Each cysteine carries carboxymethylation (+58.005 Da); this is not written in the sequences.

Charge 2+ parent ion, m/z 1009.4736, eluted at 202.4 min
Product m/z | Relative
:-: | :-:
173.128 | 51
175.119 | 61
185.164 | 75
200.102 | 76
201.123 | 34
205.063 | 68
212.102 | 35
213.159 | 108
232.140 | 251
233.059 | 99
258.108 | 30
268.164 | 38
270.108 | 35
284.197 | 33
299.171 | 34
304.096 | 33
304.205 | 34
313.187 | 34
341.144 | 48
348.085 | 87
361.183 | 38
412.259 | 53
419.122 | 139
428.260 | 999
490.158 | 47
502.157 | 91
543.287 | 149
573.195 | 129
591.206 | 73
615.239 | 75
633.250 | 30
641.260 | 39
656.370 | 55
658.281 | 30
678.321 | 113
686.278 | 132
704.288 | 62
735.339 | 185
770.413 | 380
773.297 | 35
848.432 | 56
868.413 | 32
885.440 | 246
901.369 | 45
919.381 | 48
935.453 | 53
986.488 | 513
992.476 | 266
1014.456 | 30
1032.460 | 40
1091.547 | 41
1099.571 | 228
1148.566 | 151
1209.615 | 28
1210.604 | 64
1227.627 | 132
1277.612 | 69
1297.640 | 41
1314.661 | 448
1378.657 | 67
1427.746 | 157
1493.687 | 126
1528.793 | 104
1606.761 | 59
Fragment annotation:
y1 175.119
y2 232.140
y4 428.260
y5 543.287
y6 656.370
y7 770.413
y8 885.440
y9 986.488
y10 1099.571
y11 1227.627
y12 1314.661
y13 1427.746
y14 1528.793
b2 233.059
b3 304.096
b4 419.122
b5 490.158
b6 591.206
b7 704.288
b9 919.381
b10 1032.460
y8-NH3 868.413
y11-H2O 1209.615
y11-NH3 1210.604
y12-NH3 1297.640
b6-H2O 573.195
b7-H2O 686.278
b9-H2O 901.369
b10-H2O 1014.456
a2 205.063
internal LS-CO 173.128
internal LS 201.123
internal ADA 258.108
internal CAD 348.085
Suggested sequence: ACADATLSQITN(deam)NIDPVGR
Probability: 0.98
Mods: deamidation on N12
Elemental formula: C82H136N24O33S
Calculated mass: 2016.9422 Da
Precursor mass error: -4.7 ppm
Backbone bonds with an ion: 16 of 18
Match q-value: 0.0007
Protein: Guanine nucleotide-binding protein G(I)/G(S)/G(T) subunit beta-1 (Gnb1, P62874)
Residues: 24-42
Order taken from the database: A1-C2, P16-V17

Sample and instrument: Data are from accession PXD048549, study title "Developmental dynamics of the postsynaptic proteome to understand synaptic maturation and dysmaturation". Species listed for the study: Callithrix jacchus and Mus musculus. Sample details: health: normal; time: adult; extract: postsynaptic density fraction. Peptides were produced with trypsin as the protease. Which instrument and fragmentation? Q Exactive HF-X and HCD.